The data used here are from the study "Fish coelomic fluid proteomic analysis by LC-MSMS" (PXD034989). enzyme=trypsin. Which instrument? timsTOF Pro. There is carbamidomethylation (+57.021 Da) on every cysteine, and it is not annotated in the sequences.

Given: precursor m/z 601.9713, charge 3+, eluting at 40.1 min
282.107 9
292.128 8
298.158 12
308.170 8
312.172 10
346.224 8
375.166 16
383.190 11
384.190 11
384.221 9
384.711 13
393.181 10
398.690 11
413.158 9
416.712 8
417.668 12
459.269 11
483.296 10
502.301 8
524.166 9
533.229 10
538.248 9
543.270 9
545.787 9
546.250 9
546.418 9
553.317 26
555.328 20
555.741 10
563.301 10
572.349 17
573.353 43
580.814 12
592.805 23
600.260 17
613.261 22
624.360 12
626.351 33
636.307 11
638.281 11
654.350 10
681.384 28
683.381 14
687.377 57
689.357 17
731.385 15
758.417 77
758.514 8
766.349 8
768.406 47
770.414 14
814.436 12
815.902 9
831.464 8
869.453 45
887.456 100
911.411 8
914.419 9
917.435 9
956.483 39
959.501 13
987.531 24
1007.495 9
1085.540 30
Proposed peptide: GVYQTAVESTSGAAGLHR
How sure: 0.99
Runners-up: -
PTMs: none
Monoisotopic mass: 1802.8911 Da
Precursor error: +0.5 ppm
Explained intensity: 27%
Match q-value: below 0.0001
Observed mass: 1802.892 Da
Order not shown by the fragments: G1-A6, A14-L16, H17-R18
Fragment matches: 768.406 y8, 869.453 y9, 956.483 y10, 1085.540 y11, 681.384 y7, 553.317 y5, 592.805 y12 2+, 384.711 y8 2+, 624.360 y6, 312.172 y2, 543.270 y11 2+, 917.435 b9-H2O, 815.902 y16-NH3 2+, 308.170 int. GLH